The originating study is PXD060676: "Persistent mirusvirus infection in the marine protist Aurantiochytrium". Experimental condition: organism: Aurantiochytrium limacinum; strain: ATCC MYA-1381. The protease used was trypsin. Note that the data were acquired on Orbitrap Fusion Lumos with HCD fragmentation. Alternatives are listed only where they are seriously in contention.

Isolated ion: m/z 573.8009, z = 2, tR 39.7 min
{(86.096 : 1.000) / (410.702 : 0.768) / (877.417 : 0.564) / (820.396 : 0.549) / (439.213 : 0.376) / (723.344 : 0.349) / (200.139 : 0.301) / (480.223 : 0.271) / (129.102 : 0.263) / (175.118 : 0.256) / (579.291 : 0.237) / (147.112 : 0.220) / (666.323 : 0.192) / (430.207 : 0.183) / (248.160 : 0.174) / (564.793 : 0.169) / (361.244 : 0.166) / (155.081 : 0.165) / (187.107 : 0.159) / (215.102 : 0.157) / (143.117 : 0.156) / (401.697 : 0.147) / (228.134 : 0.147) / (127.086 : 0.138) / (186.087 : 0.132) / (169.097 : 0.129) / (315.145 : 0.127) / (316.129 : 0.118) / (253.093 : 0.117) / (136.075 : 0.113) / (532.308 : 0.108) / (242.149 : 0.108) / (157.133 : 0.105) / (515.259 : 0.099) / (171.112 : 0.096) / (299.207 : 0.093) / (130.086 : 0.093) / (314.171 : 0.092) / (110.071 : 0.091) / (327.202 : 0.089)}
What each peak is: 175.118 y1 +R; 480.223 y4 +CTT; 579.291 y5 +V; 666.323 y6 +S; 723.344 y7 +G; 820.396 y8 +P; 410.702 y8^2; 877.417 y9 +G; 439.213 y9^2; 327.202 b4; 401.697 y8-H2O^2; 430.207 y9-H2O^2; 515.259 y11-H2O^2; 129.102 a2; 299.207 a4; 564.793 parent-H2O^2; 127.086 internal GP-CO; 143.117 internal GI-CO; 155.081 internal GP; 169.097 internal SV-H2O; 171.112 internal GI; 187.107 internal SV; 228.134 internal GIG; 86.096 immonium L/I
Match: VGIGPGSVCTTR
Conf.: 0.99
Other candidates: nothing close
Modifications: none
Chemical formula: C47H83N15O16S
Theoretical neutral mass: 1145.5863 Da
Mass error: +0.8 ppm
Share of listed intensity explained: 75%
Bonds covered: 7 of 11
Neutral mass: 1145.587 Da